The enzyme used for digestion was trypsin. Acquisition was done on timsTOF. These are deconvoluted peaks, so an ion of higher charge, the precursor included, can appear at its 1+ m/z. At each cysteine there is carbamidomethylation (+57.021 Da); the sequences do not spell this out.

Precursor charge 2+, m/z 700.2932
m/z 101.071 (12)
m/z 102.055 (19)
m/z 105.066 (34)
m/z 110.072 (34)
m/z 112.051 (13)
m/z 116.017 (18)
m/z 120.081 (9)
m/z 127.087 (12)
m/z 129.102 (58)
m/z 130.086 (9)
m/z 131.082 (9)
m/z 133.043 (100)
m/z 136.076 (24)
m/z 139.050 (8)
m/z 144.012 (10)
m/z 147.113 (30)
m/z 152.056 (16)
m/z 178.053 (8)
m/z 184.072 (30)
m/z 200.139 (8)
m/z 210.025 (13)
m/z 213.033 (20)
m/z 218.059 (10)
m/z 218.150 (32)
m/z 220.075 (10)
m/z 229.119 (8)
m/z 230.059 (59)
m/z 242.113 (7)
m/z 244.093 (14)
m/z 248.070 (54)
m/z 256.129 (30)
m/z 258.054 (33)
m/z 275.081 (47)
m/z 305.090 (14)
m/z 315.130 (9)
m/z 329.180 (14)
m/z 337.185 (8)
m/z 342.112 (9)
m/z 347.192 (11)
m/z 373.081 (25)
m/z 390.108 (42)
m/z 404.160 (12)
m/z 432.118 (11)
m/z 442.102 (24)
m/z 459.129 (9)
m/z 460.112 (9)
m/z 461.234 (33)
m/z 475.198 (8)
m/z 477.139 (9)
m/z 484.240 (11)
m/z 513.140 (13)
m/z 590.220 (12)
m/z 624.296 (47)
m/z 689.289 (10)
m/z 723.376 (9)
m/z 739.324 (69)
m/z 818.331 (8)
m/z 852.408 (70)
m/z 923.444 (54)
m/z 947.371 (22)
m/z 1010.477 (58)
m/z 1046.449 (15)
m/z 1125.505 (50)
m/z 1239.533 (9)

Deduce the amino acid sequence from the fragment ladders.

In neutral form, the 2+ precursor at m/z 700.2932 has a mass of 1398.572 Da.

y fragments, read from the C-terminus, starting with one water and one proton (19.018):
y1 147.113: +128.095 = K
y2 218.150: +71.037 = A
y3 347.192: +129.042 = E
y4 461.234: +114.042 = N
y5 624.296: +163.062 = Y
y6 739.324: +115.028 = D
y7 852.408: +113.084 = L/I
y8 923.444: +71.036 = A
y9 1010.477: +87.033 = S
y10 1125.505: +115.028 = D
Between the last y ion and the whole peptide (MH+): 274.07 = perhaps C(+57.02) + N (order unknown)

b series, read from the N-terminus, starting from a proton (1.007):
b2 275.081: +274.074 = perhaps C(+57.02) + N (order unknown)
b3 390.108: +115.027 = D
b4 477.139: +87.031 = S

Combined: (274.074 Da)DSALDYNEAK. These steps give only the mass of each gap. L = Leu or Ile.

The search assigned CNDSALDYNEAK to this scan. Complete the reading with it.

274.074 Da is C(cam)N, whose residues add up to 274.074.
Whole peptide: calculated 1398.572 Da, measured 1398.572.

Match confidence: 0.99
Peak identities: 147.113 y1, 218.150 y2, 347.192 y3, 461.234 y4, 624.296 y5, 739.324 y6, 852.408 y7, 923.444 y8, 1010.477 y9, 1125.505 y10, 275.081 b2, 390.108 b3, 477.139 b4, 129.102 y1-18, 130.086 y1-17, 200.139 y2-18, 329.180 y3-18, 258.054 b2-17, 373.081 b3-17, 459.129 b4-18, 460.112 b4-17, 133.043 a1, 229.119 LD internal, 244.093 NE internal, 315.130 NEA internal, 102.055 immonium E, 136.076 immonium Y